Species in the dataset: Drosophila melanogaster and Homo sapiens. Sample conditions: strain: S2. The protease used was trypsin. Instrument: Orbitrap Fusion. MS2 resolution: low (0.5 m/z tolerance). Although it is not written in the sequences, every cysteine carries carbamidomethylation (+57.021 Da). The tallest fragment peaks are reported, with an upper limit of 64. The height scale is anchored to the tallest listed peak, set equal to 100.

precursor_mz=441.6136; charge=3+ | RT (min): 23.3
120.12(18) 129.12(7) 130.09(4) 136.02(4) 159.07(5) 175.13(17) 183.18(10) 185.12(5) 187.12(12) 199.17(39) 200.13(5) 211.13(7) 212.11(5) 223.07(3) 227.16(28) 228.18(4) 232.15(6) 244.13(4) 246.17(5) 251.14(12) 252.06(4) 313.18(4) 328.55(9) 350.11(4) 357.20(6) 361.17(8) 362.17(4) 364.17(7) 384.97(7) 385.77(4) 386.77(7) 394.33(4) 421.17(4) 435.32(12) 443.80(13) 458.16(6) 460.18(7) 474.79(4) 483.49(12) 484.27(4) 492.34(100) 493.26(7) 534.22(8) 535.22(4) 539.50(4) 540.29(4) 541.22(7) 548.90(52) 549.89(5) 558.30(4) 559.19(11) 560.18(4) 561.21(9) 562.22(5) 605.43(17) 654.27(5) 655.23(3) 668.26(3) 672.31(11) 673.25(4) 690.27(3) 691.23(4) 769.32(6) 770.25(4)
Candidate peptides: {"LLLPNTLGLGRR": 0.99}
Mods: none
Formula: C59H107N19O15
Share of listed intensity explained: 50%
Backbone bonds with an ion: 8 of 11
Taxon: Drosophila melanogaster
Neutral mass: 1321.819 Da
Peak identities:
* 175.13 = y(1)
* 199.17 = a(2)
* 227.16 = b(2)
* 251.14 = y(4)^2
* 328.55 = y(9)^3
* 386.77 = y(7)^2
* 443.80 = y(8)^2
* 483.49 = y(9)-H2O^2 or y(4)-H2O
* 492.34 = y(9)^2
* 548.90 = y(10)^2
* 558.30 = y(5)
* 605.43 = y(11)^2